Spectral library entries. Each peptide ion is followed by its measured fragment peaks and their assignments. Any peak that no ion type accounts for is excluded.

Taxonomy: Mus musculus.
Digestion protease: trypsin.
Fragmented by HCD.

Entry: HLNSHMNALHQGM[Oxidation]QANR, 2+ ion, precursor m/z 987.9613
1) [175.119,6.28] "y1"
2) [223.156,6.63] "a2"
3) [251.151,11.86] "b2"
4) [289.162,2.74] "y2"
5) [347.182,10.16] "b3-H2O"
6) [365.192,5.25] "b3"
7) [434.214,3.92] "b4-H2O"
8) [452.227,6.28] "b4"
9) [488.251,2.92] "y4"
10) [561.290,4.28] "a5"
11) [571.277,3.84] "y10(2+)"
12) [589.285,9.37] "b5"
13) [628.315,3.23] "y6-CH4SO"
14) [635.304,3.25] "y5"
15) [692.315,7.62] "y6"
16) [720.326,5.73] "b6"
17) [756.374,6.43] "y7-CH4SO"
18) [820.375,5.87] "y7"
19) [830.889,11.48] "y15-CH4SO(2+)"
20) [834.368,5.64] "b7"
21) [854.379,3.38] "y15-NH3(2+)"
22) [862.885,10.17] "y15(2+)"
23) [893.434,9.58] "y8-CH4SO"
24) [905.409,8.13] "b8"
25) [955.960,100.00] "p-CH4SO(2+)"
26) [957.436,11.83] "y8"
27) [978.947,4.72] "p-H2O(2+)"
28) [979.452,20.05] "p-NH3(2+)"
29) [1018.488,11.31] "b9"
30) [1070.509,4.82] "y9"
31) [1077.550,4.08] "y10-CH4SO"
32) [1155.561,5.38] "b10"
33) [1191.603,7.77] "y11-CH4SO"
34) [1255.617,7.16] "y11"
35) [1283.612,6.18] "b11"
36) [1322.627,10.28] "b12-H2O"
37) [1386.634,5.24] "y12"
38) [1724.783,4.66] "y15"
How sure: confident